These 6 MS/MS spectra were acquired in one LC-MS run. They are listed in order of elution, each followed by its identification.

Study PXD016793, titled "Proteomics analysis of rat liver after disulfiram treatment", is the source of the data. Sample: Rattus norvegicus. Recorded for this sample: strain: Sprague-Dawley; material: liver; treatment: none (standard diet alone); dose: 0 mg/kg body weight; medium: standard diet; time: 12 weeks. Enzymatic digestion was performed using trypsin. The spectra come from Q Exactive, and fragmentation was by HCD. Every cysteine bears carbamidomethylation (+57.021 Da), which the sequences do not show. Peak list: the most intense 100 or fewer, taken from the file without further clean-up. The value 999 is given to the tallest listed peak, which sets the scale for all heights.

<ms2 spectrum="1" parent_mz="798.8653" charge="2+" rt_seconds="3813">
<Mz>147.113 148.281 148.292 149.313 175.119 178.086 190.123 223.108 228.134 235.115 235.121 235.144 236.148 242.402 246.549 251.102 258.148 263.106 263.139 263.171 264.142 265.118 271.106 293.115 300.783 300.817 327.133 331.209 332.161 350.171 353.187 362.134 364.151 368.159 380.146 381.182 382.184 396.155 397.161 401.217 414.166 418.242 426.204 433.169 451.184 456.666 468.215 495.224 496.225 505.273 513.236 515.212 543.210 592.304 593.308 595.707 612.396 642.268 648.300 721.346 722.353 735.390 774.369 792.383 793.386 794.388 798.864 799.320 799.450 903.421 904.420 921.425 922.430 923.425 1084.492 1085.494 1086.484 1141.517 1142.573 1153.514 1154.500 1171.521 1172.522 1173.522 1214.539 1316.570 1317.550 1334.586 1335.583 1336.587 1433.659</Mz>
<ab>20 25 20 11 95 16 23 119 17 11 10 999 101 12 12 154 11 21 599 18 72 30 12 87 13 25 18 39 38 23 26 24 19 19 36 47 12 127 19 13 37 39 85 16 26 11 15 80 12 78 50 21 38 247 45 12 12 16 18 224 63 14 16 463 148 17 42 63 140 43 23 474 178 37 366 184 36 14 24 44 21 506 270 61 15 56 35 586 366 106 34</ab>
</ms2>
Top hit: YVYSYEAESSSGVR
ID confidence: 99%
Molecular formula: C70H101N17O26; Precursor mass error: +3.6 ppm; Share of listed intensity explained: 90%; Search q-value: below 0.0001; Precursor neutral mass: 1595.716 Da; Residues the ladder does not order: G12-V13
Peak labels: 175.119 -> y1; 223.108 -> int YS-CO; 235.144 -> a2; 236.148 -> a2+i; 251.102 -> int YS; 263.139 -> b2; 264.142 -> b2+i; 265.118 -> int YE-CO; 293.115 -> int YE; 331.209 -> y3; 332.161 -> int VYS-H2O; 350.171 -> int VYS; 362.134 -> int SYE-H2O; 364.151 -> int YEA; 380.146 -> int SYE; 396.155 -> int YSY-H2O; 397.161 -> int YSY-H2O+i; 401.217 -> y4-NH3; 414.166 -> int YSY; 418.242 -> y4; 426.204 -> b3; 451.184 -> int SYEA; 495.224 -> b4-H2O; 496.225 -> b4-H2O+i; 505.273 -> y5; 513.236 -> b4; 543.210 -> int YSYE; 592.304 -> y6; 593.308 -> y6+i; 721.346 -> y7; 722.353 -> y7+i; 774.369 -> y8-H2O; 792.383 -> y8; 793.386 -> y8+i; 794.388 -> y8+2i; 798.864 -> parent^2; 903.421 -> y9-H2O; 904.420 -> y9-H2O+i; 921.425 -> y9; 922.430 -> y9+i; 1084.492 -> y10; 1085.494 -> y10+i; 1153.514 -> y11-H2O; 1154.500 -> y11-NH3; 1171.521 -> y11; 1172.522 -> y11+i; 1173.522 -> y11+2i; 1316.570 -> y12-H2O; 1317.550 -> y12-NH3; 1334.586 -> y12; 1335.583 -> y12+i; 1336.587 -> y12+2i; 1433.659 -> y13

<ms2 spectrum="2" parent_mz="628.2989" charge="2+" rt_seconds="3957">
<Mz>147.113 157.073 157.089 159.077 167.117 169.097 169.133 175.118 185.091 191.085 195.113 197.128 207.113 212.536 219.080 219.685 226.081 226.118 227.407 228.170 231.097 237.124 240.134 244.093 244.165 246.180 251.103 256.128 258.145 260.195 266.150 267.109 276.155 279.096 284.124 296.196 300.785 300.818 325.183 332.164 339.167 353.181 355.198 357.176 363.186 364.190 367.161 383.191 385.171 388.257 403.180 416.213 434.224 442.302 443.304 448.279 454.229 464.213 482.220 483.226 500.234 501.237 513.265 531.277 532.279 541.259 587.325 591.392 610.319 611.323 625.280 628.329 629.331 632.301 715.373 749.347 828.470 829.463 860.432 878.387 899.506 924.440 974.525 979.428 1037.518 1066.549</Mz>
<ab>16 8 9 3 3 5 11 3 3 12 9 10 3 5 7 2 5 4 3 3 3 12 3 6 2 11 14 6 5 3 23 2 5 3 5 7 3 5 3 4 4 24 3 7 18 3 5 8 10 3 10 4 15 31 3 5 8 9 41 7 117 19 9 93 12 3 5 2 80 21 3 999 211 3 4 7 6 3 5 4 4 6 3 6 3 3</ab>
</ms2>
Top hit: M[Oxidation]ALDDM[Oxidation]VSTLK
ID confidence: 90%
Molecular formula: C51H90N12O20S2; Precursor mass error: -0.3 ppm; Share of listed intensity explained: 3%; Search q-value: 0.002; Precursor neutral mass: 1254.583 Da; Residues the ladder does not order: M1-A2, D4-V7, S8-T9
Peak labels: 147.113 -> y1; 191.085 -> a2; 219.080 -> b2; 260.195 -> y2; 332.164 -> b3; 383.191 -> b4-CH4SO; 448.279 -> y4; 860.432 -> y8-CH4SO; 924.440 -> y8; 1037.518 -> y9

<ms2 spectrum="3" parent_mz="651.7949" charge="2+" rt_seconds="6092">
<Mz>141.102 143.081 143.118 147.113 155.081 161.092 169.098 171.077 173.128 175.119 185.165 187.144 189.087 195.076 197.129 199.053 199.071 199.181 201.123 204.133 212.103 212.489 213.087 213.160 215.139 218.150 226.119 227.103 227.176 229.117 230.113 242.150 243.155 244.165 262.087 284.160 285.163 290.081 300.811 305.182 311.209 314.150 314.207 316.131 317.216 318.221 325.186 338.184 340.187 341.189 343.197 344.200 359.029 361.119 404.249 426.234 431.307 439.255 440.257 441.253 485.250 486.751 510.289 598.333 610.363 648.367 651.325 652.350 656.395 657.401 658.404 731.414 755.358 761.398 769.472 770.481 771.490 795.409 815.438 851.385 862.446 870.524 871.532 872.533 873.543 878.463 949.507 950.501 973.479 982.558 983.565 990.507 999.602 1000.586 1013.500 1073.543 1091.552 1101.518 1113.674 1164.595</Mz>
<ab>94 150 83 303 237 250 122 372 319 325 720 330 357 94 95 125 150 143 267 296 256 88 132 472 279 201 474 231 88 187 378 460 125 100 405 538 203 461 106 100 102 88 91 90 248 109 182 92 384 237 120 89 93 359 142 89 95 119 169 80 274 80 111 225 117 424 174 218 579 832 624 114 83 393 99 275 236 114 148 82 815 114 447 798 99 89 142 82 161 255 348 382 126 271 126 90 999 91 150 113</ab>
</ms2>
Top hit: CEAFM[Oxidation]PFSIGK
ID confidence: 90%
Molecular formula: C58H87N13O17S2; Precursor mass error: -2.4 ppm; Share of listed intensity explained: 13%; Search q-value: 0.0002; Precursor neutral mass: 1301.575 Da; Residues the ladder does not order: C1-E2, P6-F7
Peak labels: 147.113 -> y1; 204.133 -> y2; 262.087 -> a2; 290.081 -> b2; 317.216 -> y3; 318.221 -> y3+i; 361.119 -> b3; 404.249 -> y4; 648.367 -> y6; 795.409 -> y7; 949.507 -> y9-CH4SO; 1013.500 -> y9

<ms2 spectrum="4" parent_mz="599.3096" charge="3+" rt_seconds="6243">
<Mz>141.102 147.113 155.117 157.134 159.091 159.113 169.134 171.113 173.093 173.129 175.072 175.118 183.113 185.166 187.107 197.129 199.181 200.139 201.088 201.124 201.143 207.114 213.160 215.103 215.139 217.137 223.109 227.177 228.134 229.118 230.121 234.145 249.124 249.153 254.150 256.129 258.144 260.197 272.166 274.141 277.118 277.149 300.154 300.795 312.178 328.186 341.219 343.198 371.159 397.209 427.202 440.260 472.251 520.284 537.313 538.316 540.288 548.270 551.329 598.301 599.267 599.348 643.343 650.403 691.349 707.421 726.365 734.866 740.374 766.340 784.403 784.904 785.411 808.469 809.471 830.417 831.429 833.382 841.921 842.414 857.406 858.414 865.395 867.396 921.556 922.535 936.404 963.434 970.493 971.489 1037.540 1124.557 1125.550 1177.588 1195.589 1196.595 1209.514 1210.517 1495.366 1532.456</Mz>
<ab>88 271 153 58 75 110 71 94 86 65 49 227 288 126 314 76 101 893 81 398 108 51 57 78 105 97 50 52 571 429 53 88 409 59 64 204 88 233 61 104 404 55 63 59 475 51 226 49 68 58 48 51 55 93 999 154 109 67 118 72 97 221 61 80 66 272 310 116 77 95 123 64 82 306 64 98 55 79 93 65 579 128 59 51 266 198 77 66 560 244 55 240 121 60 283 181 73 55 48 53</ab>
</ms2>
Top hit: LDVSSVASDTERFELK
ID confidence: 99%
Molecular formula: C77H126N20O29; Precursor mass error: +3.9 ppm; Share of listed intensity explained: 18%; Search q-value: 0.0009; Precursor neutral mass: 1794.907 Da; Residues the ladder does not order: S5-V6, S8-E14
Peak labels: 147.113 -> y1; 201.124 -> a2; 229.118 -> b2; 230.121 -> b2+i; 260.197 -> y2; 328.186 -> b3; 397.209 -> b4-H2O; 691.349 -> y12^2; 734.866 -> y13^2; 784.403 -> y14^2; 784.904 -> y14^2+i; 785.411 -> y14^2+2i; 841.921 -> y15^2; 1124.557 -> y9; 1177.588 -> y10-H2O; 1195.589 -> y10; 1196.595 -> y10+i

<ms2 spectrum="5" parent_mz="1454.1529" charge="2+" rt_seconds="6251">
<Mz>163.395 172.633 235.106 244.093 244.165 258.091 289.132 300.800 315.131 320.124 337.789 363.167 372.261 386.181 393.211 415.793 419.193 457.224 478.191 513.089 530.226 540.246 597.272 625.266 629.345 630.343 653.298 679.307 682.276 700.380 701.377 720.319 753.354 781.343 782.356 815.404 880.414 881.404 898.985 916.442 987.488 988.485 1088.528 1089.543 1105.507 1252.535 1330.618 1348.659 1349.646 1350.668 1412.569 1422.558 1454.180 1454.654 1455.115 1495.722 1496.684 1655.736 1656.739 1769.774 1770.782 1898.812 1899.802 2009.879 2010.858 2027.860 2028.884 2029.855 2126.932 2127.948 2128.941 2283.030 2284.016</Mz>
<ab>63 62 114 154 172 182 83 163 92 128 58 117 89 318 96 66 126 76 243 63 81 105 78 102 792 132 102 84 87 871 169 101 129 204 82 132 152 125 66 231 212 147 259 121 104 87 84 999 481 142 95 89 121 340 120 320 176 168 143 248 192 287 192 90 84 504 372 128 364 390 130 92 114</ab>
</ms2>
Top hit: YAQDFGVVEENCFPYTATDAPCKPK
ID confidence: 99%
Molecular formula: C129H187N31O42S2; Precursor mass error: +0.7 ppm; Share of listed intensity explained: 74%; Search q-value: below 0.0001; Precursor neutral mass: 2906.291 Da; Residues the ladder does not order: Y1-A2, P14-Y15, P21-C22, P24-K25
Peak labels: 235.106 -> b2; 244.093 -> int QD; 244.165 -> y2; 258.091 -> int PC; 289.132 -> int CK; 315.131 -> int AQD; 320.124 -> int DFG; 363.167 -> b3; 372.261 -> y3; 386.181 -> int PCK; 419.193 -> int DFGV; 457.224 -> int VVEE; 478.191 -> b4; 625.266 -> b5; 629.345 -> y5; 630.343 -> y5+i; 682.276 -> b6; 700.380 -> y6; 701.377 -> y6+i; 753.354 -> a7; 781.343 -> b7; 815.404 -> y7; 880.414 -> b8; 916.442 -> y8; 987.488 -> y9; 988.485 -> y9+i; 1088.528 -> y10; 1252.535 -> b11; 1330.618 -> y12-H2O; 1348.659 -> y12; 1412.569 -> b12; 1495.722 -> y13; 1655.736 -> y14; 1656.739 -> y14+i; 1769.774 -> y15; 1770.782 -> y15+i; 1898.812 -> y16; 1899.802 -> y16+i; 2009.879 -> y17-H2O; 2010.858 -> y17-NH3; 2027.860 -> y17; 2126.932 -> y18; 2127.948 -> y18+i; 2128.941 -> y18+2i; 2283.030 -> y20; 2284.016 -> y20+i

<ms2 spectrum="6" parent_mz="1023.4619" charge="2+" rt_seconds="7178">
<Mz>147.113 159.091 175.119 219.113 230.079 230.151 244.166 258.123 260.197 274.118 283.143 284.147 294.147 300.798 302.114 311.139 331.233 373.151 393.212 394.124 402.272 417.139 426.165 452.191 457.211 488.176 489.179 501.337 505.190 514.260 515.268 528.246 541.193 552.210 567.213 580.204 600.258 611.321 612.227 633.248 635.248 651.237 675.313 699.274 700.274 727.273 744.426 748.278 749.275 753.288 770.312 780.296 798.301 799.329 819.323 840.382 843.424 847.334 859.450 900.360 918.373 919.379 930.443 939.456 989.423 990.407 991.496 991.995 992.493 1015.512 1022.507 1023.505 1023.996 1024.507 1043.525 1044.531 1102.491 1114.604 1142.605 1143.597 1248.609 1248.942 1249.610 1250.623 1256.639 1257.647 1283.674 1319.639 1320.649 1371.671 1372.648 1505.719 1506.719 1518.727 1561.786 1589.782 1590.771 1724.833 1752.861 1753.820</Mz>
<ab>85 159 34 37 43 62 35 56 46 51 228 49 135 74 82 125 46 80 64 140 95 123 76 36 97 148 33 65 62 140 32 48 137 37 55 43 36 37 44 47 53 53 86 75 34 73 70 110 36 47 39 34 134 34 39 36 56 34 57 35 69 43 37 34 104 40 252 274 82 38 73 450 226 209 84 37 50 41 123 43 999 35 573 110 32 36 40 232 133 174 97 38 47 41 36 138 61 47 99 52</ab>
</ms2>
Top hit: FYDDWAPEYDQDVAALK
ID confidence: 99%
Molecular formula: C95H128N20O31; Precursor mass error: +1.9 ppm; Share of listed intensity explained: 48%; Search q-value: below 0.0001; Precursor neutral mass: 2044.909 Da; Residues the ladder does not order: F1-Y2, P7-Y9, Q11-D12
Peak labels: 147.113 -> y1; 159.091 -> imm. W; 260.197 -> y2; 283.143 -> a2; 284.147 -> a2+i; 311.139 -> b2; 331.233 -> y3; 373.151 -> int DWA; 394.124 -> int YDD; 402.272 -> y4; 417.139 -> int DDW; 426.165 -> b3; 488.176 -> int DDWA; 489.179 -> int DDWA+i; 501.337 -> y5; 505.190 -> int PEYD; 541.193 -> b4; 580.204 -> int YDDW; 633.248 -> int PEYDQ; 699.274 -> a5; 700.274 -> a5+i; 727.273 -> b5; 744.426 -> y7; 748.278 -> int PEYDQD; 749.275 -> int PEYDQD+i; 770.312 -> a6; 780.296 -> b6-H2O; 798.301 -> b6; 859.450 -> y8; 1248.609 -> y11; 1249.610 -> y11+i; 1250.623 -> y11+2i; 1319.639 -> y12; 1320.649 -> y12+i; 1505.719 -> y13; 1506.719 -> y13+i
Another precursor seems to contribute: RLEDLSESIVNDFAYM[Oxidation]K (2+), giving 294.147 -> y2; 457.211 -> y3; 514.260 -> b4; 528.246 -> y4; 675.313 -> y5; 843.424 -> b7; 1142.605 -> b10; 1256.639 -> b11; 1371.671 -> b12; 1589.782 -> b14